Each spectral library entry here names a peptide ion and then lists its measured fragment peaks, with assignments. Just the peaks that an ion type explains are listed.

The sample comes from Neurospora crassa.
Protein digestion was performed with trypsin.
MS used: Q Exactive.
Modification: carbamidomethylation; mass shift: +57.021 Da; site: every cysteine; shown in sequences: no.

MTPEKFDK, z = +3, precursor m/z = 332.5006
101.108 3 Imm-K
102.056 7 Imm-E
104.054 28 Imm-M
120.081 38 Imm-F
129.103 100 y_1-H2O
130.087 38 y_1-NH3
147.113 43 y_1
205.101 20 a_2
233.095 3 b_2
244.129 4 y_2-H2O
262.140 18 y_2
373.196 4 y_6-H2O^2
382.203 15 y_6^2
387.200 7 EKF-H2O internal
391.197 4 y_3-H2O
405.214 9 EKF internal
409.209 22 y_3
537.301 11 y_4
617.290 3 PEKFD internal
648.331 8 y_5-H2O
666.347 15 y_5
Confidence in the match: 0.99